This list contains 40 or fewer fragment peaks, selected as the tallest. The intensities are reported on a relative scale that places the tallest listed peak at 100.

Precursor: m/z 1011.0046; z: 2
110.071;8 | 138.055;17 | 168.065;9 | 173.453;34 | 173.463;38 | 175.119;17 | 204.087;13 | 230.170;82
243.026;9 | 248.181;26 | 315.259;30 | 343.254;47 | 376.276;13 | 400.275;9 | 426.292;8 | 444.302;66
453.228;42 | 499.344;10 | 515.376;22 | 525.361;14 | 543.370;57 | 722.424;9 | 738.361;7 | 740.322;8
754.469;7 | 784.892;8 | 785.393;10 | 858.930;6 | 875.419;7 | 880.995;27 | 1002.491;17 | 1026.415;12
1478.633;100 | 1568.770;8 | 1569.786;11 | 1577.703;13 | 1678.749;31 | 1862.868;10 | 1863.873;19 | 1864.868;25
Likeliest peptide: [TMT6plex]-ITVPNMTC[Carbamidomethyl]HGIDFMR (prob. 99%)
Molecular formula: C84[13C]4H142N23[15N]O24S3 | Bonds covered: 8 of 14 | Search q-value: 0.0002 | Protein match: Cilia- and flagella-associated protein 52 (CFAP52, Q8N1V2) | Position in protein: 370-384 | Organism: Homo sapiens | Residues the ladder does not order: P4-N5, M6-C8, G10-D12, F13-M14
Labelled peaks:
110.071;8 immonium H | 138.055;17 none | 168.065;9 none | 173.453;34 none | 173.463;38 none | 175.119;17 y1 | 204.087;13 none | 230.170;82 intact tag
243.026;9 none | 248.181;26 none | 315.259;30 a1 | 343.254;47 b1 | 376.276;13 none | 400.275;9 none | 426.292;8 b2-H2O | 444.302;66 b2
453.228;42 y3 | 499.344;10 none | 515.376;22 a3 | 525.361;14 b3-H2O | 543.370;57 b3 | 722.424;9 none | 738.361;7 y6 | 740.322;8 none
754.469;7 b5 | 784.892;8 b12 2+ | 785.393;10 b12 2+ isotope | 858.930;6 none | 875.419;7 y7 | 880.995;27 none | 1002.491;17 precursor-NH3 2+ | 1026.415;12 none
1478.633;100 y12 | 1568.770;8 b12 | 1569.786;11 b12 isotope | 1577.703;13 y13 | 1678.749;31 y14 | 1862.868;10 none | 1863.873;19 none | 1864.868;25 none

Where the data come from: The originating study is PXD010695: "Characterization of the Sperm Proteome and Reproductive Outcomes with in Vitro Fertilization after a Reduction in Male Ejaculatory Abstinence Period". Sample from Homo sapiens. Protease: trypsin. Fragmentation was carried out by HCD, with Orbitrap Fusion as the instrument.